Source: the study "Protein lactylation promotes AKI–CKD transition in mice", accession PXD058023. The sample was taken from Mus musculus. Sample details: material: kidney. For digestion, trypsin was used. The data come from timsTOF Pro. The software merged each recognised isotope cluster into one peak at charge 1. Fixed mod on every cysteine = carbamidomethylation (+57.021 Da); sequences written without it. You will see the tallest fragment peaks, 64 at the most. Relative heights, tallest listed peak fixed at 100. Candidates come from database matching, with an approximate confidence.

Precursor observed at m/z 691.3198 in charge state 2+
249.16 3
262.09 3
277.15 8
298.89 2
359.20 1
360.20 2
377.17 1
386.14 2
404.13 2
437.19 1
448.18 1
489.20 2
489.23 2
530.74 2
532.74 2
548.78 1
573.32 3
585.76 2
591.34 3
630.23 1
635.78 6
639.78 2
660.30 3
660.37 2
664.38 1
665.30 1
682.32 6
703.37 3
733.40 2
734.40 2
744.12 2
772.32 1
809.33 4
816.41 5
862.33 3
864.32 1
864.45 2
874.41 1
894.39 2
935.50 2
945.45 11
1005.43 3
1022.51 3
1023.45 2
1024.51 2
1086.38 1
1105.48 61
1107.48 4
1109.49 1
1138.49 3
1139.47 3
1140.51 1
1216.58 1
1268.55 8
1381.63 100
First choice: LYCENEK[hydroxyisobutyryl]DPK 0.90
Molecular formula: C59H92N14O22S; Mass error: +1.4 ppm; Matched intensity: 74%; Neutral mass: 1380.625 Da
Peaks accounted for: {"y3": 359.20, "y4": 573.32, "y6": 816.41, "y7": 945.45, "y8": 1105.48, "y9": 1268.55, "b2": 277.15, "b3": 437.19, "b6": 809.33, "b7": 1023.45, "b8": 1138.49, "b7-18": 1005.43, "a2": 249.16, "precursor-18^2": 682.32, "precursor": 1381.63}